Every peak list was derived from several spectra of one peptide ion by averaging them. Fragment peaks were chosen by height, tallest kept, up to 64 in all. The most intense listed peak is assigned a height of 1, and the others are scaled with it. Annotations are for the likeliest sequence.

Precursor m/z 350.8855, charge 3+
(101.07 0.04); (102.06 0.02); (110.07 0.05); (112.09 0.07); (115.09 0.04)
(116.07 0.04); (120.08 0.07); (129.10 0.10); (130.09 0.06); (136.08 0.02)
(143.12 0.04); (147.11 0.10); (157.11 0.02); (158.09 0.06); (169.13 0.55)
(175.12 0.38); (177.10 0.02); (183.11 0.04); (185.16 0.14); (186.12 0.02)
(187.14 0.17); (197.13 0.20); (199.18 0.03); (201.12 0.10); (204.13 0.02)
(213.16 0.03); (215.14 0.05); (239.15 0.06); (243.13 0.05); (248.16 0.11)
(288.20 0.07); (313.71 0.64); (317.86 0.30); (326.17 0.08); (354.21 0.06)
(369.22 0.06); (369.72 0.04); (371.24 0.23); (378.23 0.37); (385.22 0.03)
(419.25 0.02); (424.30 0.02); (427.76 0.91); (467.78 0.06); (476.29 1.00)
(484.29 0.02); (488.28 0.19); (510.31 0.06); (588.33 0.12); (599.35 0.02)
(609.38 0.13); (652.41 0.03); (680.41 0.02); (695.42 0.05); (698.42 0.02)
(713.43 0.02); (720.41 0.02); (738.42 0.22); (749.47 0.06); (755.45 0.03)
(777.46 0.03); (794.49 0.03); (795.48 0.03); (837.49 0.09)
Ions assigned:
| m/z | ion |
|---|---|
| 175.12 | y1 +R |
| 371.24 | y3 +PV |
| 186.12 | y3^2+ |
| 313.71 | y5^2+ +VR |
| 755.45 | y6 +E |
| 378.23 | y6^2+ |
| 427.76 | y7^2+ +V |
| 476.29 | y8^2+ +P |
| 317.86 | y8^3+ |
| 197.13 | b2 +VP |
| 680.41 | b6 |
| 777.46 | b7 +P |
| 157.11 | y1-18 |
| 158.09 | y1-17 |
| 354.21 | y3-17 |
| 510.31 | y4-17 |
| 609.38 | y5-17 |
| 738.42 | y6-17 |
| 369.22 | y6-18^2+ |
| 837.49 | y7-17 |
| 419.25 | y7-17^2+ |
| 467.78 | y8-17^2+ |
| 169.13 | a2 |
| 652.41 | a6 |
| 749.47 | a7 |
| 326.17 | int. PVE |
| 385.22 | int. EVR |
| 484.29 | int. VEVR |
| 102.06 | immonium E |
| 112.09 | immonium R-17 |
| 369.72 | y6-18^2+ iso1 |
Potential peptides:
1. VPVEVRPVR: firm
Modified residues: none
Formula: C47H83N15O12
Calculated mass: 1049.6346 Da
Share of listed intensity explained: 74%
Protein: Small ribosomal subunit protein uS7 (rpsG, P02359)
Location: 87-95
Species: Escherichia coli

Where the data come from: Organism(s): Escherichia coli. Spectra were acquired by HCD fragmentation.